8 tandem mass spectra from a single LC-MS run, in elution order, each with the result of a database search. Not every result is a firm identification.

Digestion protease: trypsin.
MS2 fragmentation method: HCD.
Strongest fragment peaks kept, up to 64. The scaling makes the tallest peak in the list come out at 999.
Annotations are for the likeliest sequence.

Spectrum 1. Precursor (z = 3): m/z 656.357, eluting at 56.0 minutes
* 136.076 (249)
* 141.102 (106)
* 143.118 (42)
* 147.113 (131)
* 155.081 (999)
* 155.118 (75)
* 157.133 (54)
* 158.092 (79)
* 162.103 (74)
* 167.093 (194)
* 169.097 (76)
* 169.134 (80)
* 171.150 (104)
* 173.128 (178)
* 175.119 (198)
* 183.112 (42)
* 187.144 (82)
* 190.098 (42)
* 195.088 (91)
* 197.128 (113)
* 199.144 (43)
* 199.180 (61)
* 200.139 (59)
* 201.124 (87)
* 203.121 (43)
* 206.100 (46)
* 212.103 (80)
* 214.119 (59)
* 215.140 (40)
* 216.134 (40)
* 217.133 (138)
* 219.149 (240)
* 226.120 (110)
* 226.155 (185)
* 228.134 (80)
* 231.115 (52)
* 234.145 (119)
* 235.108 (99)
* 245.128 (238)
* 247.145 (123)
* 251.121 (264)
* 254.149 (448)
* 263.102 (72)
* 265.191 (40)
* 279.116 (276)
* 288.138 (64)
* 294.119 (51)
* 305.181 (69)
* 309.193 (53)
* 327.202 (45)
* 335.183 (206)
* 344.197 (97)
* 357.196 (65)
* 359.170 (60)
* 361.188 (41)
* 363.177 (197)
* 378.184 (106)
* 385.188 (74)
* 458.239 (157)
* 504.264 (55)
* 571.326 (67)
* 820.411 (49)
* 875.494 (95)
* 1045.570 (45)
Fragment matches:
- 147.113: y(1) +K
- 234.145: y(2) +S
- 305.181: y(3) +A
- 875.494: y(8)
- 155.081: b(2) +PG
- 254.149: b(3) +V
- 385.188: b(4) +M
- 216.134: y(2)-H2O
- 201.124: y(4)-NH3²⁺
- 226.155: a(3)
- 357.196: a(4)
- 226.120: int. PAG
- 288.138: int. GVM
- 327.202: int. VNI
- 344.197: int. PFV
- 361.188: int. FVN
- 363.177: int. PAGH
- 378.184: int. VMF
- 458.239: int. PFVN
- 571.326: int. PFVNI
Peptide: PGVMFVVPAGHPFVNIASK (more likely than not, 70%)
Neutral mass: 1966.049 Da

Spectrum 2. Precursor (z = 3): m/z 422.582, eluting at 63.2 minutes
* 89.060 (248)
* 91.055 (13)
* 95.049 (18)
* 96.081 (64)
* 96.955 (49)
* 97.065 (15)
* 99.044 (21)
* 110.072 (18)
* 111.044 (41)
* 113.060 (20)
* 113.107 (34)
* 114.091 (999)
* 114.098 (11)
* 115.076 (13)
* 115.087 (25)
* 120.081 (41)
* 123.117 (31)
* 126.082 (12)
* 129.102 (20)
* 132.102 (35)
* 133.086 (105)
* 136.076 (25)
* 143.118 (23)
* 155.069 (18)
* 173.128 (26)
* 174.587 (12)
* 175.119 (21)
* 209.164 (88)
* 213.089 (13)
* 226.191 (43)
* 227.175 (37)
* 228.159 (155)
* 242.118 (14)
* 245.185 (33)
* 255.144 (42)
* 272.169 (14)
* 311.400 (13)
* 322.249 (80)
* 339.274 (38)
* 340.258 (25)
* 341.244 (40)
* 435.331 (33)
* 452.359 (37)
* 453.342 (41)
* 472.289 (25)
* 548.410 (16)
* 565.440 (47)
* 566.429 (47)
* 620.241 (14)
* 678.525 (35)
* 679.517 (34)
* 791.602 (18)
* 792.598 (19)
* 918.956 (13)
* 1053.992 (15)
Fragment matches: nothing assigned
Peptide: none found
Neutral mass: 1264.724 Da

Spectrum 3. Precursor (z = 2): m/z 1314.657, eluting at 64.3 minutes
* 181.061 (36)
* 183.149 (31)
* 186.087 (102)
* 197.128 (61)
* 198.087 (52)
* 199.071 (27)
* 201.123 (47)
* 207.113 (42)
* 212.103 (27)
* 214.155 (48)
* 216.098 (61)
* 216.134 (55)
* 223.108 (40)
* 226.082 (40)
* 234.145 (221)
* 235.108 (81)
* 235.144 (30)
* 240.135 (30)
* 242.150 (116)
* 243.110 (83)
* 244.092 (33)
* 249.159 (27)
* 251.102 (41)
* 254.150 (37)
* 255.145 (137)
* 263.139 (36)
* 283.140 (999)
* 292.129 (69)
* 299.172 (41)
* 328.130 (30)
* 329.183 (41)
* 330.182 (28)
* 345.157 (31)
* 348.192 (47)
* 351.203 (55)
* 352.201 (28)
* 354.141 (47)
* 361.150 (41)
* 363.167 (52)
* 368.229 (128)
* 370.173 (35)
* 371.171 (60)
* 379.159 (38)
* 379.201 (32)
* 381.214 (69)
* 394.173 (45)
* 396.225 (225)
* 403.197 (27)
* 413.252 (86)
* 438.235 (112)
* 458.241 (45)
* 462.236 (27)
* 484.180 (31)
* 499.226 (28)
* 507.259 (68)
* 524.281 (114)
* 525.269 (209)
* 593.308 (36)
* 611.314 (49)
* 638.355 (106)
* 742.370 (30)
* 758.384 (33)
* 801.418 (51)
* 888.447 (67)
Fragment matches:
- 234.145: y(2) +SK
- 381.214: y(3) +F
- 438.235: y(4) +G
- 525.269: y(5) +S
- 638.355: y(6) +L
- 801.418: y(7) +Y
- 888.447: y(8) +S
- 283.140: b(3) +PGQ
- 396.225: b(4) +L
- 524.281: b(5) +Q
- 611.314: b(6) +S
- 758.384: b(7) +F
- 216.134: y(2)-H2O
- 379.201: b(4)-NH3
- 507.259: b(5)-NH3
- 593.308: b(6)-H2O
- 255.145: a(3)
- 368.229: a(4)
- 186.087: int. GQ
- 198.087: int. QS-H2O
- 201.123: int. LS
- 207.113: int. SF-CO
- 214.155: int. QL-CO
- 216.098: int. QS
- 223.108: int. SY-CO
- 235.108: int. SF
- 242.150: int. QL
- 243.110: int. NQ
- 251.102: int. SY
- 292.129: int. SGF
- 299.172: int. GQL
- 329.183: int. LQS
- 330.182: int. SFL-H2O
- 345.157: int. QSF-H2O
- 348.192: int. SFL
- 361.150: int. QSY-H2O
- 363.167: int. QSF
- 371.171: int. QNQ
- 379.159: int. QSY
- 499.226: int. QNQQ
Peptide: PGQLQSFLLSGNQNQQSYLSGFSK (almost certain, 99%)
Formula: C116H178N32O38; Calculated mass: 2627.2980 Da; Explained intensity: 81%; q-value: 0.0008; Neutral mass: 2627.299 Da; Order not shown by the fragments: P1-Q3, L8-Q16, S23-K24

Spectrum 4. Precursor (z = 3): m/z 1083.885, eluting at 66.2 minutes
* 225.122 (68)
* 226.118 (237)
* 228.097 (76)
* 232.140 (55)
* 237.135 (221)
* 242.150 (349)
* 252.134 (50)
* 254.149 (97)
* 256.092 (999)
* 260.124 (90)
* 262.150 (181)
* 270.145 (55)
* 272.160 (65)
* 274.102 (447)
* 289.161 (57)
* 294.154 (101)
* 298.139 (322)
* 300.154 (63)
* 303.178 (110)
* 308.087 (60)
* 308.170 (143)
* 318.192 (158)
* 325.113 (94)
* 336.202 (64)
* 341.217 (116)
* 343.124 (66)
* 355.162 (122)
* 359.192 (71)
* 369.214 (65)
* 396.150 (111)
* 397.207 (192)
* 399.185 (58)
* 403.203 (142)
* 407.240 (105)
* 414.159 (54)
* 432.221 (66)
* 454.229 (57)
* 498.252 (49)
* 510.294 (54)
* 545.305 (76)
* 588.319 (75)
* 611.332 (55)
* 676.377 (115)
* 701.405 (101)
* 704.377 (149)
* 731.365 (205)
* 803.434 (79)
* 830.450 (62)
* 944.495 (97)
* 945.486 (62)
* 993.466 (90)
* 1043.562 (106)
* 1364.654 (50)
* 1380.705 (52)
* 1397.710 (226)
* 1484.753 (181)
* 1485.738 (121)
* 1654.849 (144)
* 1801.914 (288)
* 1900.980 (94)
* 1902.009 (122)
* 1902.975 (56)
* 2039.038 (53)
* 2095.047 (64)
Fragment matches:
- 289.161: y(2) +NR
- 403.203: y(3) +N
- 588.319: y(4) +K[+57.0215]
- 701.405: y(5) +L
- 830.450: y(6) +E
- 944.495: y(7) +N
- 1043.562: y(8) +V
- 1397.710: y(11) +PQE
- 1484.753: y(12) +S
- 1654.849: y(14) +GL
- 1801.914: y(15) +F
- 1900.980: y(16) +V
- 2095.047: y(18) +GH
- 274.102: b(3) +DSA
- 256.092: b(3)-H2O
- 252.134: int. ATP-H2O
- 254.149: int. SAI-H2O
- 260.124: int. SAT
- 270.145: int. ATP
- 272.160: int. SAI
- 294.154: int. GHV
- 298.139: int. PAE
- 300.154: int. AEV
- 308.170: int. LGH
- 355.162: int. PQE
- 359.192: int. SAIS
- 397.207: int. PAEV
- 399.185: int. TPAE
- 407.240: int. VLGH
- 454.229: int. PQEV
- 510.294: int. PAEVL
Peptide: DSAISATPAEVLGHVFGLSPQEVNELK[+57.0215]NNR (about even, 40%)
Neutral mass: 3248.633 Da

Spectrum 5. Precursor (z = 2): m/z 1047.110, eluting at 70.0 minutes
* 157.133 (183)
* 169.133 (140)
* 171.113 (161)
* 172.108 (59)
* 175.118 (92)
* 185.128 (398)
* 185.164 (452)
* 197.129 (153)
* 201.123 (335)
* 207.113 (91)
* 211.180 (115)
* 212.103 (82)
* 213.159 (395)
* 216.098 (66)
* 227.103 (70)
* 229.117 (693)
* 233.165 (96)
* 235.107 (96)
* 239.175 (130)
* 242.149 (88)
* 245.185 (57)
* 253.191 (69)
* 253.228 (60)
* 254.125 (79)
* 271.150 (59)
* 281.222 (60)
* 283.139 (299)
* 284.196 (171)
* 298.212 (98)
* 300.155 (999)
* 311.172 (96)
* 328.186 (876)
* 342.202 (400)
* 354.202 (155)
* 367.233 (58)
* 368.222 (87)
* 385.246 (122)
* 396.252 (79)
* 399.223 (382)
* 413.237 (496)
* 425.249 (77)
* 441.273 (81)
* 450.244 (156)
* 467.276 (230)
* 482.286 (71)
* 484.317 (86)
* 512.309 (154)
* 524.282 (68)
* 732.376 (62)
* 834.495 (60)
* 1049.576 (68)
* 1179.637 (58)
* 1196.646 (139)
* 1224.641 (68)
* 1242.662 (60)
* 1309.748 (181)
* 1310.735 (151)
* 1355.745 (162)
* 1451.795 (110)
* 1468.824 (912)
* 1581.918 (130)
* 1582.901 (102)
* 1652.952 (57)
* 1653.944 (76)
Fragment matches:
- 245.185: y(2) +LL
- 1468.824: y(13)
- 1581.918: y(14) +I
- 1652.952: y(15) +A
- 213.159: b(2) +VL
- 328.186: b(3) +D
- 441.273: b(4) +L
- 512.309: b(5) +A
- 1451.795: y(13)-NH3
- 185.164: a(2)
- 484.317: a(5)
- 283.139: int. PGQ
- 298.212: int. LAI
- 300.155: int. DLA
- 311.172: int. PVN
- 342.202: int. LDL
- 413.237: int. LDLA
- 524.282: int. PGQLQ
- 1653.944: y(15) M+1
Peptide: VLDLAIPVNRPGQLQSFLL (less likely, 25%) / VLDLAIPVNRPGQIQSFLL (less likely, 25%) / VLDLALPVNRPGQLQSFLL (less likely, 25%)
These differ only by I and L, which have the same mass.
Neutral mass: 2092.205 Da

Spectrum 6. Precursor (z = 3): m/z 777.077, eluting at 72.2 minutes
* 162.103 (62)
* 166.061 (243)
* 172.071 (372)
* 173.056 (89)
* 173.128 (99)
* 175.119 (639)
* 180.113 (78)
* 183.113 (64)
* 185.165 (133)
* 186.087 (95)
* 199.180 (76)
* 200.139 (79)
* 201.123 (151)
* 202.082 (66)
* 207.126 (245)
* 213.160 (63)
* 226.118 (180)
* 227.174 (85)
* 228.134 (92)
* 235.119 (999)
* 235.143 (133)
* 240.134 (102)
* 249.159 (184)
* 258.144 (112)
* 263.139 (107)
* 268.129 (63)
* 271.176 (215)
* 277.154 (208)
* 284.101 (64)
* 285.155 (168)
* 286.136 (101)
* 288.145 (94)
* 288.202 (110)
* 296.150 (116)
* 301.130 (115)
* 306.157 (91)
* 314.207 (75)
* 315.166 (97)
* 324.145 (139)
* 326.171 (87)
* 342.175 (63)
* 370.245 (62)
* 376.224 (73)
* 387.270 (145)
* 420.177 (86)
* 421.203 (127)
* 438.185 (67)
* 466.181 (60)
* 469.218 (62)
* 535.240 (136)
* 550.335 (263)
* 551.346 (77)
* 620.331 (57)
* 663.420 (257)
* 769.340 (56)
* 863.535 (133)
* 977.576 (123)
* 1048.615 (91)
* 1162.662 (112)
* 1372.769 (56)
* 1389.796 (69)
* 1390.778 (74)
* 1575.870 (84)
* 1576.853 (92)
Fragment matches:
- 175.119: y(1) +R
- 288.202: y(2) +I
- 387.270: y(3) +V
- 550.335: y(4) +Y
- 663.420: y(5) +L
- 863.535: y(7) +SL
- 977.576: y(8) +N
- 1048.615: y(9) +A
- 1162.662: y(10) +N
- 1390.778: y(12) +N[+0.9840]I
- 1576.853: y(13) +W
- 172.071: b(2) +NG
- 285.155: b(3) +I
- 271.176: y(2)-NH3
- 370.245: y(3)-NH3
- 1372.769: y(12)-H2O
- 268.129: b(3)-NH3
- 306.157: int. APH
- 314.207: int. SLL
- 315.166: int. NSL
- 376.224: int. LYV
- 469.218: int. YAPH
Peptide: NGIYAPHWN[+0.9840]INANSLLYVIR (about even, 50%) / NGIYAPHWNINANSLLYVIR as its M+1 isotope (less likely, 30%) / N[+0.9840]GIYAPHWNINANSLLYVIR (less likely, 15%)
Neutral mass: 2328.209 Da

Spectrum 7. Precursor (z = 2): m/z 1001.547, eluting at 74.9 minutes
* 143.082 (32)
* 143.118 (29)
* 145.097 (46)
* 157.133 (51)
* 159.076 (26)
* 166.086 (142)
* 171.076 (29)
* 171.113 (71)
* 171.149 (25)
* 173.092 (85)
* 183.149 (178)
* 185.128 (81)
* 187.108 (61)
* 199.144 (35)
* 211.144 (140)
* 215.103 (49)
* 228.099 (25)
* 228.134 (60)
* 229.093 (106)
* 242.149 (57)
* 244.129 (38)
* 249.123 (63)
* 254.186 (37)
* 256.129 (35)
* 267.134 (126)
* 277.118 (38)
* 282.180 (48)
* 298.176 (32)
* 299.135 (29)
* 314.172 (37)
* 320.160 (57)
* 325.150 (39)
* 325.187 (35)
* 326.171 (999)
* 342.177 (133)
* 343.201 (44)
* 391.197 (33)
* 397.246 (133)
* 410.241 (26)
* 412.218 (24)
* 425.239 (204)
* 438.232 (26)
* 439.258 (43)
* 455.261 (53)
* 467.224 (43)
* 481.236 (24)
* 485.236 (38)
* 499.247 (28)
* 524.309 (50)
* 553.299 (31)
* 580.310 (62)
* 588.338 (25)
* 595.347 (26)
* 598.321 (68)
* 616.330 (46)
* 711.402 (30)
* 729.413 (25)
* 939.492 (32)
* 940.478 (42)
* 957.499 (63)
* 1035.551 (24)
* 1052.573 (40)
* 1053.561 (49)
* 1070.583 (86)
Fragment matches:
- 166.086: y(1) +F
- 267.134: y(2) +T
- 185.128: b(2) +LA
- 242.149: b(3) +G
- 343.201: b(4) +T
- 616.330: b(7) +SSV
- 729.413: b(8) +I
- 957.499: b(10) +NN
- 1070.583: b(11) +L
- 249.123: y(2)-H2O
- 320.160: y(3)-H2O
- 391.197: y(4)-H2O
- 325.187: b(4)-H2O
- 412.218: b(5)-H2O
- 499.247: b(6)-H2O
- 598.321: b(7)-H2O
- 711.402: b(8)-H2O
- 939.492: b(10)-H2O
- 940.478: b(10)-NH3
- 1052.573: b(11)-H2O
- 1053.561: b(11)-NH3
- 157.133: a(2)
- 588.338: a(7)
- 244.129: int. AAT
- 314.172: int. DVV
- 326.171: int. PLD
- 342.177: int. INN
- 425.239: int. PLDV
- 439.258: int. LPLD
- 455.261: int. INNL
- 524.309: int. PLDVV
- 595.347: int. PLDVVA
Peptide: LAGTSSVINNLPLDVVAATF (highly likely, 90%)
Formula: C90H148N22O29; Calculated mass: 2001.0783 Da; Explained intensity: 63%; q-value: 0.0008; Neutral mass: 2001.079 Da; Order not shown by the fragments: L1-A2, S5-V7, P12-A18

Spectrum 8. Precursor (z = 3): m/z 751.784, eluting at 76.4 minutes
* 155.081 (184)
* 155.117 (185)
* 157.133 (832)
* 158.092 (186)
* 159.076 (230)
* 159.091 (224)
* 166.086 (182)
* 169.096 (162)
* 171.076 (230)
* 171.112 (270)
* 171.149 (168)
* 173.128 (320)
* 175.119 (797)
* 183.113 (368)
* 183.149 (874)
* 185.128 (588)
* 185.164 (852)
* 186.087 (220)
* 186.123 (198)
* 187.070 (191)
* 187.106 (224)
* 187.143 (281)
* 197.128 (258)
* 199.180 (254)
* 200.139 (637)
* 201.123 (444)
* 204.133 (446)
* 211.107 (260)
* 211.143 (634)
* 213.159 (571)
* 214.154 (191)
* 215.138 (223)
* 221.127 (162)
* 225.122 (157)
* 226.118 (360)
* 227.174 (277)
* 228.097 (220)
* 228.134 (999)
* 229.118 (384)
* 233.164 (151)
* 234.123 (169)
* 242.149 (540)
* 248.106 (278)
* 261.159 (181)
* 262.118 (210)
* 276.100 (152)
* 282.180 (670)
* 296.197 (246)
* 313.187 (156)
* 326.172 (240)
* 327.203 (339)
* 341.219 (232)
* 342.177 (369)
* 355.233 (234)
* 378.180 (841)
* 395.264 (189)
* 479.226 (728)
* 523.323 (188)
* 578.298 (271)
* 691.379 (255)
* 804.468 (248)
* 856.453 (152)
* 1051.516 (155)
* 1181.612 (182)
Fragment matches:
- 204.133: y(2) +GK
- 378.180: y(3) +C[+71.0371]
- 479.226: y(4) +T
- 578.298: y(5) +V
- 691.379: y(6) +L
- 804.468: y(7) +L
- 213.159: b(2) +VL
- 327.203: b(3) +N
- 186.123: y(2)-H2O
- 187.106: y(2)-NH3
- 185.164: a(2)
- 282.180: int. PLA
- 313.187: int. ALQ
- 341.219: int. LNL
- 342.177: int. NLN
- 355.233: int. LQL
- 395.264: int. LPLA
- 523.323: int. PLALQ
Peptide: VLNLNIFLPLALQLLVTC[+71.0371]GK (less likely, 35%)
Neutral mass: 2252.330 Da